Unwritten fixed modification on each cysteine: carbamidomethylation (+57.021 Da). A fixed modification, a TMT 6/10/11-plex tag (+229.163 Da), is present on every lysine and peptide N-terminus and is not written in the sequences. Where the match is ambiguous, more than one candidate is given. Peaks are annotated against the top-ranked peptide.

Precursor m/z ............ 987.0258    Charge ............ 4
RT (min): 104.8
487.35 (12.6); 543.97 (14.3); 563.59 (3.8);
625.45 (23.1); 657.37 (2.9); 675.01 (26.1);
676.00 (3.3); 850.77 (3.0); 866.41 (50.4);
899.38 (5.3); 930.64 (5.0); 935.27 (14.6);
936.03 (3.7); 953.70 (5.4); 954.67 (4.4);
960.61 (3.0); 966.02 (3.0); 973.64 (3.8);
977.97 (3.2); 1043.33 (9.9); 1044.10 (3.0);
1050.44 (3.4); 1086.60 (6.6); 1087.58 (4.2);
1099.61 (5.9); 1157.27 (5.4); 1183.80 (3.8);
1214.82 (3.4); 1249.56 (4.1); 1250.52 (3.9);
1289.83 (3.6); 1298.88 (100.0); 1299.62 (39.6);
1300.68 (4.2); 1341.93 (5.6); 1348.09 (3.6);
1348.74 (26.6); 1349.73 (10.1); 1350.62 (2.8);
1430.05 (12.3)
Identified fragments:
mz,ion
1183.80,y11
935.27,y18++
1043.33,y20++ +TD
1099.61,y21++ +L
1157.27,y22++ +D
1214.82,y23++ +D
1298.88,y25++ +PA
866.41,y25+++
1348.09,y26++ +V
1430.05,y27++ +Y
487.35,b3 +GSI
973.64,b8
1086.60,b9 +I
543.97,b9++
1249.56,b10 +Y
625.45,b10++
1348.74,b11 +V
675.01,b11++
657.37,b5-H2O
1087.58,b9 isotope
1250.52,b10 isotope
1349.73,b11 isotope
Best hit: GSITSVQAIYVPADDLTDPAPATTFAHLDATTVLSR selected as M+1, weak
Neutral mass: 3944.074 Da (M+1 peak)

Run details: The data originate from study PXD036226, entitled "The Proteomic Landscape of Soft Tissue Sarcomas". The sample originates from Homo sapiens. Proteins were cut into peptides with trypsin. The mass spectrometer used was Orbitrap Fusion Lumos, with CID as the fragmentation method. Expect fragment mass errors of up to 0.5 m/z.